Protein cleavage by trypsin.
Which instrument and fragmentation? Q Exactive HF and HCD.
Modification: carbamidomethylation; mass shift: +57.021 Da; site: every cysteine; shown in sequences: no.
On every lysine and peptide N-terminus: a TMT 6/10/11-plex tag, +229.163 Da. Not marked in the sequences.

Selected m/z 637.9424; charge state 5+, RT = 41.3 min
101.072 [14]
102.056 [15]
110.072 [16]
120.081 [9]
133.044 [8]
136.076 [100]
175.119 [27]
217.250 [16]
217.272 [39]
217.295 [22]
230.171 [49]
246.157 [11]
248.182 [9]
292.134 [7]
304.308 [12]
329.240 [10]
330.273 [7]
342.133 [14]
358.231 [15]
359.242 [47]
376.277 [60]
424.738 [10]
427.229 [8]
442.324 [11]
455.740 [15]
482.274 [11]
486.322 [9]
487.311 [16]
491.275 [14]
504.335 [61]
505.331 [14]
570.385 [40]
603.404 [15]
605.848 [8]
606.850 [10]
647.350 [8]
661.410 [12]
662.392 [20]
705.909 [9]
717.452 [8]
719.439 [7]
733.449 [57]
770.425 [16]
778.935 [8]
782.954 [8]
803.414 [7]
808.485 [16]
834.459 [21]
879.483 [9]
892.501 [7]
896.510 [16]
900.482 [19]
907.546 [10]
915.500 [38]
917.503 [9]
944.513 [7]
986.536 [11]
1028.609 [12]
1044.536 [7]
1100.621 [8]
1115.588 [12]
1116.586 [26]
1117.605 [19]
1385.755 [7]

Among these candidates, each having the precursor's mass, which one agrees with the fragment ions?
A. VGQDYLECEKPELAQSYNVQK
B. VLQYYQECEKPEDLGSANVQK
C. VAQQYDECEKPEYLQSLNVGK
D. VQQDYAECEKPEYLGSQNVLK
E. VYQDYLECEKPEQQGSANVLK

The answer is VLQYYQECEKPEDLGSANVQK, option B. Matched b and y ions per candidate: 5 for A, 10 for B, 2 for C, 2 for D and 2 for E.

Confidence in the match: confident, 99%
Fragment annotation: 101.07 Imm-Q; 102.06 Imm-E; 133.04 Imm-C(cam); 136.08 Imm-Y; 230.17 intact tag; 329.24 b1; 342.13 internal PED; 376.28 y1; 442.32 b2; 486.32 y2-H2O; 487.31 y2-NH3; 504.34 y2; 570.39 b3; 603.40 y3; 717.45 y4; 733.45 b4; 879.48 b5-NH3; 896.51 b5; 900.48 b10++